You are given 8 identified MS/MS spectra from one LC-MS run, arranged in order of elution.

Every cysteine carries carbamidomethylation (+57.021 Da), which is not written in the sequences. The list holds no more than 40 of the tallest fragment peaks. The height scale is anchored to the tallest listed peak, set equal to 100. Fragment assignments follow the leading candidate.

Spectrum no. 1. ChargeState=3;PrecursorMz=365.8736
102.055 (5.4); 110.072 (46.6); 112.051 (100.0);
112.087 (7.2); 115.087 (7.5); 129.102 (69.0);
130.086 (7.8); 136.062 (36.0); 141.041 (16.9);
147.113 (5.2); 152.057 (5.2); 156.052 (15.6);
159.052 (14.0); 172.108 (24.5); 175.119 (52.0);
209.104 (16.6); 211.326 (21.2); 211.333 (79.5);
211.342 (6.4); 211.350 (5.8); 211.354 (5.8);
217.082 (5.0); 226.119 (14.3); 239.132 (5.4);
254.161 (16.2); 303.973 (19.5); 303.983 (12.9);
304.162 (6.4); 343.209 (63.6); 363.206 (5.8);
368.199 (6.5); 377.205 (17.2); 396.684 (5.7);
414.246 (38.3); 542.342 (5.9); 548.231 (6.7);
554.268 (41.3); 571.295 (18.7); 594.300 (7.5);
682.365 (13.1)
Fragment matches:
ion	m/z
y1	175.119
y3	343.209
y3^2+	172.108
y4	414.246
y5	542.342
b2	254.161
b5	554.268
b6	682.365
b7^2+	377.205
b7-H2O^2+	368.199
Imm-R-NH3	112.087
Best candidate: RPQGDKAPAR
Certainty: 99%
Elemental formula: C45H78N18O14 | Backbone bonds with an ion: 5 of 9 | Residues whose order the peaks leave open: R1-P2, Q3-D5, P8-A9

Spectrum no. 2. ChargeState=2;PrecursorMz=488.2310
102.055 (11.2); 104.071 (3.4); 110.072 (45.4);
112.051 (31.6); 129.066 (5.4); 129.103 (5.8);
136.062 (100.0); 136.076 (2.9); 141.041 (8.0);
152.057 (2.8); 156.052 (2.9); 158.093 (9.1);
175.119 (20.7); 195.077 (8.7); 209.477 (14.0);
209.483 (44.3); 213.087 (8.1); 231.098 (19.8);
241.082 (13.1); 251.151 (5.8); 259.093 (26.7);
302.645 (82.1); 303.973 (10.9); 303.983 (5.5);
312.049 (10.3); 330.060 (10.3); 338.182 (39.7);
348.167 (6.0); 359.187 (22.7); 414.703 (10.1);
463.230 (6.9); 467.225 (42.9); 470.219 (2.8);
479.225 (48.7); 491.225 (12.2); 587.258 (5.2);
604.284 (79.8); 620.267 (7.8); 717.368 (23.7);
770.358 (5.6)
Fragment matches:
ion	m/z
y1	175.119
y2	338.182
y3	467.225
y4	604.284
y4^2+	302.645
y5	717.368
y5^2+	359.187
b2	259.093
y1-NH3	158.093
y4-NH3	587.258
y6-H2O^2+	414.703
b2-H2O	241.082
b4-H2O	491.225
b5-H2O	620.267
a1	102.055
a2	231.098
precursor-H2O^2+	479.225
IH internal	251.151
Imm-H	110.072
Imm-Y	136.076
Best candidate: EEIHEYR
Certainty: 99%
Elemental formula: C42H62N12O15 | Backbone bonds with an ion: 5 of 6 | Source protein: Alpha-internexin (Ina, P46660) | Species: Mus musculus | Residues whose order the peaks leave open: none

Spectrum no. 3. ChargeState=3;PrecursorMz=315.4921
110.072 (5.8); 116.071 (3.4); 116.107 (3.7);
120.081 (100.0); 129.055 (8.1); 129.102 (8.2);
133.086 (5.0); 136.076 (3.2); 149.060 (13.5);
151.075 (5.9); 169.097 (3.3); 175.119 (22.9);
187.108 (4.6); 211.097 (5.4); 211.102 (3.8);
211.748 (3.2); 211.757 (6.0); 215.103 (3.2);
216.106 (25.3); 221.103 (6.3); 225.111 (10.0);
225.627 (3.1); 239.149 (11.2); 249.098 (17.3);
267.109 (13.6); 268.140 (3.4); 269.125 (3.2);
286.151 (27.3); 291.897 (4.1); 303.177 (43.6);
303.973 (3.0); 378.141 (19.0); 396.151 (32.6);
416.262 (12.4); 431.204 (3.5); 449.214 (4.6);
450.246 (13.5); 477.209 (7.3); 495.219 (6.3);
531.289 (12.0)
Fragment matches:
ion	m/z
y1	175.119
y2	303.177
y3	450.246
y3^2+	225.627
b2	267.109
b3	396.151
b4	495.219
y2-NH3	286.151
b2-H2O	249.098
b3-H2O	378.141
b4-H2O	477.209
Imm-H	110.072
Imm-F	120.081
Best candidate: EHEVFQR
Certainty: 98%
Elemental formula: C41H61N13O13 | Backbone bonds with an ion: 5 of 6 | Source protein: DnaJ homolog subfamily A member 2 (Dnaja2, Q9QYJ0) | Species: Mus musculus | Residues whose order the peaks leave open: E1-H2

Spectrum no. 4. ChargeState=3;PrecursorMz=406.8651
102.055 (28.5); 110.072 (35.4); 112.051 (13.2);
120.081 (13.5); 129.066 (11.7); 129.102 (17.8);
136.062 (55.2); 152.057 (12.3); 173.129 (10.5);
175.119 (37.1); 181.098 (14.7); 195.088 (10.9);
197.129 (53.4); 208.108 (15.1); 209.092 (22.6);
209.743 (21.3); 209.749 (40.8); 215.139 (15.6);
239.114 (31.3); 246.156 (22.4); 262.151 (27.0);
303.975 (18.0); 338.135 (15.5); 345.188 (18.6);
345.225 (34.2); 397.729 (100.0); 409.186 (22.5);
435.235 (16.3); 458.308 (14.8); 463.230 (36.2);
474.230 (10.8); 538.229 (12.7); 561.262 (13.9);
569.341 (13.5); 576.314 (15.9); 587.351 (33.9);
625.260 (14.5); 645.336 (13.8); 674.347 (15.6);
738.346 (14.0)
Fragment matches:
ion	m/z
y1	175.119
y2	262.151
y3	409.186
y4	538.229
y5	625.260
y6	738.346
y3-CH4SO	345.188
y4-CH4SO	474.230
y5-CH4SO	561.262
y6-CH4SO	674.347
b4-H2O	463.230
b5-H2O	576.314
a1	102.055
a2	215.139
Imm-H	110.072
Best candidate: ELTHLSEM[+15.9949]SR
Certainty: 99%
Elemental formula: C49H83N15O19S | Backbone bonds with an ion: 6 of 9 | Residues whose order the peaks leave open: E1-H4

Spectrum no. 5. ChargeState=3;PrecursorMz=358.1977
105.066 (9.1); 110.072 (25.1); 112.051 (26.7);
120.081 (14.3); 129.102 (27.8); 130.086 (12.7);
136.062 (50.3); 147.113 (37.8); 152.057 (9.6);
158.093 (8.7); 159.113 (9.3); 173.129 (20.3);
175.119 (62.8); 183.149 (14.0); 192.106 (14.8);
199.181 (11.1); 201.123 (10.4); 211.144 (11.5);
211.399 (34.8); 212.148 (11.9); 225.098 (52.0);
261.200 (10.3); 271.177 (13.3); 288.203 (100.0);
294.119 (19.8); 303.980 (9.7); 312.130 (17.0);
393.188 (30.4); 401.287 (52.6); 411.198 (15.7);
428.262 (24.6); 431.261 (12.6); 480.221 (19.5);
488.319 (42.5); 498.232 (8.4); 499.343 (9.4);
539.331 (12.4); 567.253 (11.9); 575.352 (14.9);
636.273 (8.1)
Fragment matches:
ion	m/z
y1	175.119
y2	288.203
y3	401.287
y4	488.319
y5	575.352
b2	225.098
b3	312.130
b4	411.198
b5	498.232
y1-NH3	158.093
y2-NH3	271.177
b3-H2O	294.119
b5-H2O	480.221
b6-H2O	567.253
SI-CO internal	173.129
SI internal	201.123
Imm-H	110.072
Best candidate: SHSVSSSILR
Certainty: 99%
Elemental formula: C44H77N15O16 | Backbone bonds with an ion: 8 of 9 | Source protein: Serine/threonine-protein phosphatase 6 regulatory subunit 2 (Ppp6r2, Q8R3Q2) | Species: Mus musculus | Residues whose order the peaks leave open: S1-H2

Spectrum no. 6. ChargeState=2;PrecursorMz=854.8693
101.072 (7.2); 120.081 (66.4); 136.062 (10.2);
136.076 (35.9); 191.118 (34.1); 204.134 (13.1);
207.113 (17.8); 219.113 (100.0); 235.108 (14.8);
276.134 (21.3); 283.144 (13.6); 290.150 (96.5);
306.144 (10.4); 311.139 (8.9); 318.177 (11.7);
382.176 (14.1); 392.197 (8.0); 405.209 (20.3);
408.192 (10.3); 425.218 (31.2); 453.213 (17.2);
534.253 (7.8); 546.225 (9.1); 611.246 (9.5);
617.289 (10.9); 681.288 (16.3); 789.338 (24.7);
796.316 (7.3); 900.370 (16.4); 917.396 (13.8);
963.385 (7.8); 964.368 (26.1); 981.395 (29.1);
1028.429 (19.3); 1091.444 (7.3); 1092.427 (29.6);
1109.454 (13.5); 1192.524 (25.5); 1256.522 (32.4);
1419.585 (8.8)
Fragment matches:
ion	m/z
y2	204.134
y3	318.177
y4	405.209
y5	534.253
y6	681.288
y7	796.316
y9	981.395
y10	1109.454
y11	1256.522
y12	1419.585
b2	219.113
b3	290.150
b4	453.213
y6-CH4SO	617.289
y8-CH4SO	789.338
y9-CH4SO	917.396
y9-H2O	963.385
y9-NH3	964.368
y10-H2O	1091.444
y10-NH3	1092.427
y10-H2O^2+	546.225
y11-CH4SO	1192.524
a2	191.118
a4	425.218
AY-CO internal	207.113
AY internal	235.108
FQ internal	276.134
YF-CO internal	283.144
AAY internal	306.144
YF internal	311.139
AYF internal	382.176
Imm-Q	101.072
Imm-F	120.081
Imm-Y	136.076
Best candidate: FAAYFQQGDM[+15.9949]ESNGK
Certainty: 99%
Elemental formula: C74H105N19O26S | Backbone bonds with an ion: 11 of 14 | Source protein: Glucose-6-phosphate isomerase (Gpi, P06745) | Species: Mus musculus | Residues whose order the peaks leave open: F1-A2, Q7-G8, G14-K15

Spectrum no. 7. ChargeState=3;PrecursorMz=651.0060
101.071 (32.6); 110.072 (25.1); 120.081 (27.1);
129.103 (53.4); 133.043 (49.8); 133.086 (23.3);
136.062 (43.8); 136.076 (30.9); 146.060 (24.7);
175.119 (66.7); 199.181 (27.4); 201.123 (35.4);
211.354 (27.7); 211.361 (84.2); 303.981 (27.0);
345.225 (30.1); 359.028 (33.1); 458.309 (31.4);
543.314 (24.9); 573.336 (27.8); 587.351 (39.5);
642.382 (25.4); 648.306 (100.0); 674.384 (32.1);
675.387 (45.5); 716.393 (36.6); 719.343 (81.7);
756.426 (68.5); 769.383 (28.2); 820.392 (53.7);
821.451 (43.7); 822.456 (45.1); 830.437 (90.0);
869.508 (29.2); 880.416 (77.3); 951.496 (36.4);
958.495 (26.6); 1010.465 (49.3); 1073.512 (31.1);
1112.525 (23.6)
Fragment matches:
ion	m/z
y1	175.119
y3	345.225
y4	458.309
y5	587.351
y6	716.393
y7	830.437
y8	958.495
b8	880.416
a2	201.123
Imm-Q	101.071
Imm-H	110.072
Best candidate: DLVHTEGQLQNEEIVAR
Certainty: 90%
Elemental formula: C82H135N25O30 | Backbone bonds with an ion: 8 of 16 | Source protein: Intraflagellar transport protein 25 homolog (Ift25, Q9D6H2) | Species: Mus musculus | Residues whose order the peaks leave open: D1-Q8, V15-A16

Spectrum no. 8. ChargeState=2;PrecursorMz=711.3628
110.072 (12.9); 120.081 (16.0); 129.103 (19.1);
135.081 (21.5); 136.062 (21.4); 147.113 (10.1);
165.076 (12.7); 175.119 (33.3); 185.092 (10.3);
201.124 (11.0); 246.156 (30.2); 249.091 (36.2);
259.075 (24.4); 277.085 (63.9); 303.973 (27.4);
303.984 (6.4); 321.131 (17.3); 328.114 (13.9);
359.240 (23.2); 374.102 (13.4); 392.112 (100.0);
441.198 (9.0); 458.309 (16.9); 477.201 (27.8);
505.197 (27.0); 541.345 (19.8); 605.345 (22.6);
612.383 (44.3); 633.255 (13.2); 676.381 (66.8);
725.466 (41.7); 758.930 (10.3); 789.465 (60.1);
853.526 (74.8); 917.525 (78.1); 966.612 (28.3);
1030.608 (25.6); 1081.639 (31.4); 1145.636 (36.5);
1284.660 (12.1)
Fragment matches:
ion	m/z
y1	175.119
y2	246.156
y3	359.240
y4	458.309
y5	605.345
y6	676.381
y7	789.465
y8	917.525
y9	1030.608
y10	1145.636
b2	277.085
b3	392.112
b4	505.197
b5	633.255
y5-CH4SO	541.345
y6-CH4SO	612.383
y7-CH4SO	725.466
y8-CH4SO	853.526
y9-CH4SO	966.612
y10-CH4SO	1081.639
b2-H2O	259.075
b3-CH4SO	328.114
b3-H2O	374.102
b4-CH4SO	441.198
a2	249.091
a4	477.201
Best candidate: M[+15.9949]EDIQLAM[+15.9949]VIAR
Certainty: 99%
Elemental formula: C59H104N16O20S2 | Backbone bonds with an ion: 10 of 11 | Source protein: DmX-like protein 2 (Dmxl2, Q8BPN8) | Species: Mus musculus | Residues whose order the peaks leave open: M1-E2

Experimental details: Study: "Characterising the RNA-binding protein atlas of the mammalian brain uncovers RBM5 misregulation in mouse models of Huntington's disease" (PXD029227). The sample material stems from Mus musculus. Sample details: material: brain hemisphere dissociated cells; genotype: wild type (R6/2 littermate); treatment: not cross-linked; extract: oligo(dT) pull-down of RNA-bound peptides; method: Q Exactive HF, C18 nanoLC, DDA. Cleavage enzyme: trypsin. Precursor fragmentation: HCD.